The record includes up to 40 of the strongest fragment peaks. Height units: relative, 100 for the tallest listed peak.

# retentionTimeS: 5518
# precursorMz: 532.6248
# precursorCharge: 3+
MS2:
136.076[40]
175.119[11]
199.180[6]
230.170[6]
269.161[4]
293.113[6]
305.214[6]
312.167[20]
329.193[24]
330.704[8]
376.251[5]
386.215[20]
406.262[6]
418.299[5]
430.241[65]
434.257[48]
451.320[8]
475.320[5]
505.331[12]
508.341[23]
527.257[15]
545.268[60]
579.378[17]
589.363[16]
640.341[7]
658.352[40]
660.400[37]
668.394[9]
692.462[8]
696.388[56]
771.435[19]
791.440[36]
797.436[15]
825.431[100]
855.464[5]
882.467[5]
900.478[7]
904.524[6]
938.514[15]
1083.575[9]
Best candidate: [TMTpro]-EVYELLDTPGR, probability 99%
Modifications: a TMTpro tag on the N-terminus; Chemical formula: C65[13C]7H115N15[15N]2O23; Monoisotopic mass: 1594.8527 Da; Precursor error: -0.1 ppm; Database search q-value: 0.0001; Protein: Bifunctional phosphoribosylaminoimidazole carboxylase/phosphoribosylaminoimidazole succinocarboxamide synthetase (Paics, Q9DCL9); Residues: 20-30; Organism: Mus musculus; Observed mass: 1594.853 Da; Order not shown by the fragments: V2-Y3, P9-G10
Marked peaks:
* 136.08 = immonium Y
* 175.12 = y_1
* 293.11 = internal YE
* 305.21 = intact tag
* 312.17 = y_3-NH3
* 329.19 = y_3
* 406.26 = a_1
* 430.24 = y_4
* 434.26 = b_1
* 505.33 = a_2
* 527.26 = y_5-H2O
* 545.27 = y_5
* 640.34 = y_6-H2O
* 658.35 = y_6
* 668.39 = a_3
* 696.39 = b_3
* 771.44 = y_7
* 797.44 = a_4
* 825.43 = b_4
* 882.47 = y_8-H2O
* 900.48 = y_8
* 938.51 = b_5

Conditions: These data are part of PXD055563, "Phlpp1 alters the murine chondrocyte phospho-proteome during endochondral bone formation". The material is from Mus musculus. Sample details: material: chondrocytes; extract: total protein (unenriched); fraction: 08. Proteins were proteolysed with trypsin. Data were collected on Orbitrap Fusion Lumos.